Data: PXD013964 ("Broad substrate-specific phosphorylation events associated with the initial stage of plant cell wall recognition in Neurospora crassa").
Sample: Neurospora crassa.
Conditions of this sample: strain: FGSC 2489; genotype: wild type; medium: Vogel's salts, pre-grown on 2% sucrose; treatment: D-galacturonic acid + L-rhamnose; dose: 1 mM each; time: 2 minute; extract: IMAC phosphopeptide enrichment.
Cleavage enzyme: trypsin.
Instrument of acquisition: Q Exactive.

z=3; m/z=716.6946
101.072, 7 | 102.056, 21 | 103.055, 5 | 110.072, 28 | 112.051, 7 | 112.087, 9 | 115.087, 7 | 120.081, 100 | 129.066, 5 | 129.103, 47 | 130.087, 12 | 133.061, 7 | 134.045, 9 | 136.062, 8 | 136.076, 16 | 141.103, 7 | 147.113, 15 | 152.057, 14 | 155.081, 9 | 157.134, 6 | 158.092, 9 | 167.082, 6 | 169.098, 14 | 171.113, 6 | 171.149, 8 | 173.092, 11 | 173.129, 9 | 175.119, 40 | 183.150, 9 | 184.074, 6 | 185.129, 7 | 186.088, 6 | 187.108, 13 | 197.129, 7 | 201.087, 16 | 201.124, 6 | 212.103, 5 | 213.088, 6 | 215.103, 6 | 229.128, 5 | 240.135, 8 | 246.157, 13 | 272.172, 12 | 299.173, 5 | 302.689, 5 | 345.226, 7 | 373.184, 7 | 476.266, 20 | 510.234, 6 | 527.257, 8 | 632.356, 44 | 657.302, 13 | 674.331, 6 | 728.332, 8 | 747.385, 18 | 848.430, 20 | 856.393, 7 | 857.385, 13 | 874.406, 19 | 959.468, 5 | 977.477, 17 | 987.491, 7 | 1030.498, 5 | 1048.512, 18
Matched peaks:
120.081 F immonium
632.356 y6
175.119 y1
102.056 E immonium
848.430 y8
476.266 y4
874.406 b8
747.385 y7
1048.512 y10
977.477 y9
201.087 internal-AE
657.302 b6-NH3
246.157 y2
857.385 b8-NH3
173.092 internal-AE-CO
158.092 a2
112.087 R-NH3 immonium
728.332 b7-NH3
527.257 b5
101.072 a1
185.129 internal-LA
345.226 y3
987.491 b9
856.393 b8-H2O
171.113 internal-GL
674.331 b6
510.234 b5-NH3
186.088 b2
157.134 internal-LA-CO
959.468 y9-H2O
1030.498 y10-H2O
299.173 b3
229.128 y2-NH3
Best match: QGLNNFAEILAETDGVMVAR
ID confidence: confident, 99%
Could also be: none close
Molecular formula: C92H150N26O31S; Calculated mass: 2147.0681 Da; Mass error: -2.9 ppm; Cleavages seen: 15 of 19; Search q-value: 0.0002; Species: Neurospora crassa; Precursor neutral mass: 2147.062 Da; Order not fixed by the main ion series: Q1-G2, A7-E8, G15-V16